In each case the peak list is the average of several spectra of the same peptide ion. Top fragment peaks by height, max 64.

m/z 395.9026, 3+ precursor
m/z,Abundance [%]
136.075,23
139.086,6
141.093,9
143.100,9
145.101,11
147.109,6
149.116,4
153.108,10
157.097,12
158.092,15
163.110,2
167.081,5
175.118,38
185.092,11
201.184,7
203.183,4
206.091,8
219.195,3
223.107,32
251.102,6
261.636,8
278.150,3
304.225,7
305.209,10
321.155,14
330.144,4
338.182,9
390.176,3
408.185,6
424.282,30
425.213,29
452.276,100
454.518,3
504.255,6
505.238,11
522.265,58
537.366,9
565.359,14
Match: [iTRAQ8plex]-FLVPSYR
Probability correct: 99%
Modified residues: an iTRAQ 8-plex tag on the N-terminus; Elemental formula: C50[13C]7H88N13[15N]O13; Calculated mass: 1184.6860 Da; Share of listed intensity explained: 82%; Bonds covered: 6 of 6; Residues whose order the peaks leave open: none
Identified fragments:
| m/z | ion |
|---|---|
| 452.28 | b1 |
| 522.27 | y4 |
| 175.12 | y1 |
| 223.11 | SY-CO internal |
| 424.28 | a1 |
| 425.21 | y3 |
| 136.08 | imm. Y |
| 158.09 | y1-NH3 |
| 321.16 | y2-NH3 |
| 565.36 | b2 |
| 157.10 | PS-CO internal |
| 185.09 | PS internal |
| 505.24 | y4-NH3 |
| 305.21 | tag ion |
| 338.18 | y2 |
| 537.37 | a2 |
| 261.64 | y4^2 |
| 408.19 | y3-NH3 |
| 504.26 | y4-H2O |
| 251.10 | SY internal |
| 167.08 | PS-H2O internal |

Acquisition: Sample origin: Arabidopsis thaliana. Acquired with HCD fragmentation.